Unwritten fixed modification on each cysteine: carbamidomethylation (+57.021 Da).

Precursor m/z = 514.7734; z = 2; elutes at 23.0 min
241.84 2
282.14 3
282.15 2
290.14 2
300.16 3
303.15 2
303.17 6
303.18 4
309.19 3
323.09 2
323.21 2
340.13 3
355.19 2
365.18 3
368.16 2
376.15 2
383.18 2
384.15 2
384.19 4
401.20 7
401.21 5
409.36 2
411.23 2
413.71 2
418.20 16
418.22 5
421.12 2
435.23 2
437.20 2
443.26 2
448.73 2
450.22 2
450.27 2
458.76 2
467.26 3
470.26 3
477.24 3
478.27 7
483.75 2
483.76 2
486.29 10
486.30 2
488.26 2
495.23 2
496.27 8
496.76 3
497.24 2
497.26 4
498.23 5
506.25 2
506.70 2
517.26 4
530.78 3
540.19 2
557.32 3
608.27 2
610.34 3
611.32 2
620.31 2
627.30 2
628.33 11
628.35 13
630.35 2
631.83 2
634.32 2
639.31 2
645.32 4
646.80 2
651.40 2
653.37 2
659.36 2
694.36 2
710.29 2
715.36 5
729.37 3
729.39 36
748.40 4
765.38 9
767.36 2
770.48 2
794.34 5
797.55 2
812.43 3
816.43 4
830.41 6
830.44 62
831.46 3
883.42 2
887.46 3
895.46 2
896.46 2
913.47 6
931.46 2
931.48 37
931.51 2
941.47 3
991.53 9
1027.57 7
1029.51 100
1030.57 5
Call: PTTTLPDGAR
Match confidence: high
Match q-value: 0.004 | Organism: Chryseobacterium nematophagum | Observed mass: 1027.532 Da
Assigned peaks: 282.15 b3-H2O, 300.16 b3, 303.18 y3, 401.20 b4, 418.20 y4, 496.27 b5-H2O, 497.24 y5-H2O, 506.25 precursor-NH3(2+), 611.32 y6-NH3, 628.35 y6, 729.39 y7, 765.38 b8-H2O, 812.43 y8-H2O, 830.44 y8, 913.47 y9-H2O, 931.48 y9

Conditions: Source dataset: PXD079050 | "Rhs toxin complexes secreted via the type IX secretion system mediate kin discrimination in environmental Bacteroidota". The sample originates from Chryseobacterium nematophagum. The sample: material: culture supernatant (secreted proteins); genotype: wild type; time: overnight culture; extract: TCA precipitation. Digest: trypsin. Acquisition was done on timsTOF HT.